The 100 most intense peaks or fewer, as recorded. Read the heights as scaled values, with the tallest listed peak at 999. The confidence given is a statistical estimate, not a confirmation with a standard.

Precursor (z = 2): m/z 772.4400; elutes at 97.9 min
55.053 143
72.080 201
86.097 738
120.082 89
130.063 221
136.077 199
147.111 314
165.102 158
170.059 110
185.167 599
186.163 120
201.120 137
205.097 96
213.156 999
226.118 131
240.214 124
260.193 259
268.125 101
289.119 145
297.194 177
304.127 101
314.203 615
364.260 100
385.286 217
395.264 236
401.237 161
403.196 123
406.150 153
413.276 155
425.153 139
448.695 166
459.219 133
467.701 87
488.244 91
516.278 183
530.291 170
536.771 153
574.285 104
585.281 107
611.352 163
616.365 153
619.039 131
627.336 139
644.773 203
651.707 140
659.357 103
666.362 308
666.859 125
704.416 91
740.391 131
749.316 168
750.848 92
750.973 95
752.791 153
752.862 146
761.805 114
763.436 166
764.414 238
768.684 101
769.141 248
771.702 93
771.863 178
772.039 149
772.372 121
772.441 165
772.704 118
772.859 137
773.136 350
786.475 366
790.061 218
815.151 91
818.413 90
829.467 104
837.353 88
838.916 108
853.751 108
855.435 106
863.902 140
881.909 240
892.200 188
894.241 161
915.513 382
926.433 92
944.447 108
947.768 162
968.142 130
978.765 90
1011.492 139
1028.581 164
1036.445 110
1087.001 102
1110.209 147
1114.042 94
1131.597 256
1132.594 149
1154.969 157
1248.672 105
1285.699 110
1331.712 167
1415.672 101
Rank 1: IVTVCLEGLENILK (almost certain)
Elemental formula: C69H122N16O21S
Calculated monoisotopic mass: 1542.8691 Da
Explained intensity: 41%
Bonds covered: 9 of 13
Ions assigned: 72.080 (imm. V), 86.097 (imm. L/I), 147.111 (y1), 185.167 (a2), 201.120 (internal VT), 213.156 (b2), 260.193 (y2), 304.127 (internal TVC), 314.203 (b3), 395.264 (b4-H2O), 403.196 (internal VTVC), 413.276 (b4), 516.278 (b5), 611.352 (b6-H2O), 616.365 (y5), 666.362 (y12^2+), 666.859 (y12^2+ 13C), 740.391 (b7-H2O), 763.436 (p-H2O^2+), 786.475 (y7), 915.513 (y8), 1028.581 (y9), 1131.597 (y10), 1132.594 (y10 13C), 1331.712 (y12)

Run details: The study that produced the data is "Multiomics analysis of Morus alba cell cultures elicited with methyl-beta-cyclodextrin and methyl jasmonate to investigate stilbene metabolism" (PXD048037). The origin of the sample is Morus alba. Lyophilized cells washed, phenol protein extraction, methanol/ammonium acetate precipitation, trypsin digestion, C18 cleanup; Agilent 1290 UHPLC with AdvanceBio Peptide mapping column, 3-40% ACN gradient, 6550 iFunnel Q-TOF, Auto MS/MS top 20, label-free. Recorded for this sample: material: suspension culture cells; extract: total protein, phenol extraction, tryptic digest. Proteins were digested with trypsin. Instrument: 6550 iFunnel Q-TOF LC/MS; fragmentation: CID.